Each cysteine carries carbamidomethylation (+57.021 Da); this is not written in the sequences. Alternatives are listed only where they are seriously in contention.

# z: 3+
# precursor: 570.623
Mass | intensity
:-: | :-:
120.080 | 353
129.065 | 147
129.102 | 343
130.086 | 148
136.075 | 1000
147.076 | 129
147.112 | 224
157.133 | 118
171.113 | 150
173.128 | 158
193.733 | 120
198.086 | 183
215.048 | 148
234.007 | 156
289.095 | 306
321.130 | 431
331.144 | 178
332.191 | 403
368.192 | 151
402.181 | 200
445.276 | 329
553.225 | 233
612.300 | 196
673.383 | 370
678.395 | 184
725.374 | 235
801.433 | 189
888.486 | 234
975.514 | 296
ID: ACGLLGYSSQDLIGQK
P(correct): 0.99
Modified residues: only the fixed ones
Formula: C73H120N20O25S
Explained intensity: 60%
Backbone bonds with an ion: 9 of 15
From protein: PAS domain-containing serine/threonine-protein kinase (PASK, Q96RG2)
Residues the ladder does not order: A1-G3, L5-Y7, D11-L12, G14-Q15
Marked peaks: 136.08 [imm. Y]; 332.19 [y3]; 673.38 [y6]; 129.10 [y1-18]; 445.28 [y4]; 289.10 [b3]; 975.51 [y9]; 888.49 [y8]; 147.11 [y1]; 402.18 [b4]; 801.43 [y7]; 331.14 [int. CGL]; 171.11 [int. GL]; 130.09 [y1-17]

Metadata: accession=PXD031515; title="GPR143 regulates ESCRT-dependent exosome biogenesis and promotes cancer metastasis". The sample originates from Homo sapiens. The instrument used was Q Exactive.